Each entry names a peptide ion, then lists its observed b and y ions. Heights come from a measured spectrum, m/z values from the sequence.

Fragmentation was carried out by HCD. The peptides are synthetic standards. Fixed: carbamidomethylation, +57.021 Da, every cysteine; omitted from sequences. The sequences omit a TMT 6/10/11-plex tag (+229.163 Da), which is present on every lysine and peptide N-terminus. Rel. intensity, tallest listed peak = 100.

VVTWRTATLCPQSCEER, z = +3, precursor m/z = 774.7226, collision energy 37
175.119 -> 100 = y1
297.121 -> 2 = y4(2+)
304.162 -> 63 = y2
329.239 -> 66 = b1
428.307 -> 58 = b2
433.204 -> 8 = y3
436.271 -> 10 = b5(2+)
453.193 -> 2 = y7(2+)
486.795 -> 3 = b6(2+)
522.314 -> 4 = b7(2+)
529.355 -> 66 = b3
572.837 -> 22 = b8(2+)
593.235 -> 10 = y4
629.379 -> 21 = b9(2+)
680.267 -> 25 = y5
709.395 -> 24 = b10(2+)
715.434 -> 18 = b4
757.921 -> 1 = b11(2+)
808.325 -> 12 = y6
821.951 -> 6 = b12(2+)
865.466 -> 3 = b13(2+)
897.406 -> 1 = y14(2+)
905.378 -> 68 = y7
947.930 -> 2 = y15(2+)
997.465 -> 4 = y16(2+)
1065.409 -> 27 = y8
1074.524 -> 3 = b16(2+)
1144.668 -> 5 = b8
1178.493 -> 16 = y9
1257.752 -> 3 = b9
1279.541 -> 12 = y10
1350.578 -> 12 = y11
1417.782 -> 2 = b10
1451.625 -> 16 = y12

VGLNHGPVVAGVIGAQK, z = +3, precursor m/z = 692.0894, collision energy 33
329.239 -> 7 = b1
375.727 -> 35 = b5(2+)
376.276 -> 40 = y1
386.260 -> 8 = b2
404.237 -> 100 = b6(2+)
452.764 -> 30 = b7(2+)
499.344 -> 11 = b3
502.298 -> 85 = b8(2+)
504.334 -> 24 = y2
551.832 -> 36 = b9(2+)
575.371 -> 20 = y3
587.351 -> 20 = b10(2+)
613.387 -> 66 = b4
615.861 -> 40 = b11(2+)
632.393 -> 87 = y4
634.400 -> 1 = y11(2+)
665.396 -> 8 = b12(2+)
731.441 -> 1 = y13(2+)
745.477 -> 52 = y5
750.446 -> 35 = b5
807.467 -> 35 = b6
844.545 -> 9 = y6
901.567 -> 32 = y7
972.604 -> 28 = y8
1003.589 -> 3 = b8
1071.672 -> 11 = y9
1102.657 -> 2 = b9
1170.741 -> 2 = y10
1173.694 -> 1 = b10
1230.716 -> 4 = b11
1267.794 -> 3 = y11
1324.815 -> 1 = y12
1329.784 -> 1 = b12

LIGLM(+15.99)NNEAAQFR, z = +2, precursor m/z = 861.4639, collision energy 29
175.119 -> 23 = y1
322.187 -> 8 = y2
343.254 -> 100 = b1
450.246 -> 5 = y3
456.338 -> 55 = b2
513.360 -> 32 = b3
521.283 -> 8 = y4
592.320 -> 32 = y5
626.444 -> 32 = b4
721.363 -> 5 = y6
773.479 -> 6 = b5
835.406 -> 9 = y7
887.522 -> 3 = b6
949.449 -> 20 = y8
1001.565 -> 2 = b7
1096.484 -> 5 = y9
1130.608 -> 5 = b8
1201.645 -> 4 = b9
1266.590 -> 17 = y11
1272.682 -> 5 = b10
1379.674 -> 14 = y12
1400.740 -> 4 = b11
1547.809 -> 3 = b12

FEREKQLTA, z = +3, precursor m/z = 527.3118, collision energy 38
191.103 -> 89 = y2
331.695 -> 21 = b3(2+)
377.239 -> 42 = b1
396.216 -> 21 = b4(2+)
506.281 -> 74 = b2
537.827 -> 100 = y7(2+)
574.845 -> 74 = b5(2+)
602.348 -> 42 = y8(2+)
638.874 -> 21 = b6(2+)
789.503 -> 21 = y5
791.425 -> 16 = b4
918.546 -> 16 = y6

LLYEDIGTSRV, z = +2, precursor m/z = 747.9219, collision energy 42
274.187 -> 6 = y2
343.254 -> 100 = b1
361.219 -> 8 = y3
456.338 -> 56 = b2
462.267 -> 3 = y4
519.289 -> 12 = y5
619.402 -> 27 = b3
632.373 -> 94 = y6
689.382 -> 5 = b10(2+)
747.400 -> 15 = y7
748.444 -> 38 = b4
863.471 -> 87 = b5
876.442 -> 6 = y8
976.555 -> 8 = b6
1033.577 -> 9 = b7
1039.505 -> 12 = y9
1152.589 -> 14 = y10